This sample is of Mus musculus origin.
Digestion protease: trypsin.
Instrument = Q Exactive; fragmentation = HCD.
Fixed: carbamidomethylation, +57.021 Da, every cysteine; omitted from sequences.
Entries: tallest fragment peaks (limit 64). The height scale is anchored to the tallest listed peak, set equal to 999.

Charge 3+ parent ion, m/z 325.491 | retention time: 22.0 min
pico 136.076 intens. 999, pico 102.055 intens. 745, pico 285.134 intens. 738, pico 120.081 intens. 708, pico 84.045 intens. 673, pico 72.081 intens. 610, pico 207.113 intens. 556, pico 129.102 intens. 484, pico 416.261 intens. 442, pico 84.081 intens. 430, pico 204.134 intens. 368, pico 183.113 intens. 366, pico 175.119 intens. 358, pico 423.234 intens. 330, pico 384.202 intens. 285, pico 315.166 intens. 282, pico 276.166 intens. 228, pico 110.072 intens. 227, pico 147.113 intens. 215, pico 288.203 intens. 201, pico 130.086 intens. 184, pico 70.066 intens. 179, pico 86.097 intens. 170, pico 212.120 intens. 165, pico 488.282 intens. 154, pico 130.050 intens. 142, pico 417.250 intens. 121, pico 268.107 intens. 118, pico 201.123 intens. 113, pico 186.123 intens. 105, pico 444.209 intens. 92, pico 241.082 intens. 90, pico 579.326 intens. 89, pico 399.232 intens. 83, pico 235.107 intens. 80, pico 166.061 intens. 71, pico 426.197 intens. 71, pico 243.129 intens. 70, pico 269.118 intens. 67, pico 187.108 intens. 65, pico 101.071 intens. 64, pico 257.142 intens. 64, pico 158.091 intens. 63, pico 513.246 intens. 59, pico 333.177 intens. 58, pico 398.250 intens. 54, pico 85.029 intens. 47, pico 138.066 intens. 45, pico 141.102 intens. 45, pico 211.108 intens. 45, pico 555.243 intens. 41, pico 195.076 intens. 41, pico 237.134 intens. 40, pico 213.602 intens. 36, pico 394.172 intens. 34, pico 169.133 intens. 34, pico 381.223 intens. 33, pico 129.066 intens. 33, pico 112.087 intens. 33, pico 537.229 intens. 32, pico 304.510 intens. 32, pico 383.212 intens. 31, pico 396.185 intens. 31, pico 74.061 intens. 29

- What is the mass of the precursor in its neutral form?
  Multiplying (m/z − 1.00728) by 3 gives a neutral mass of 973.451 Da.

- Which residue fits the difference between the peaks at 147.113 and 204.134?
  The spacing of 57.021 matches glycine (G), whose residue mass is 57.021.

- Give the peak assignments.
  y1 (147.113), y1²⁺ (74.061), y2 (204.134), y3 (333.177), b2 (285.134), b3 (384.202), b4 (513.246), y1-H2O (129.102), y1-NH3 (130.086), y2-H2O (186.123), y2-NH3 (187.108), y3-H2O (315.166), y4-H2O (444.209), a2 (257.142), immonium V (72.081), immonium E-H2O (84.045), immonium K-NH3 (84.081), immonium E (102.055), immonium H (110.072), immonium F (120.081)

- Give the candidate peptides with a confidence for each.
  {"FHVEEEGK": 0.99}

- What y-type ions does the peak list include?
  y1, y2 and y3.

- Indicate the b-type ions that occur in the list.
  b2, b3 and b4.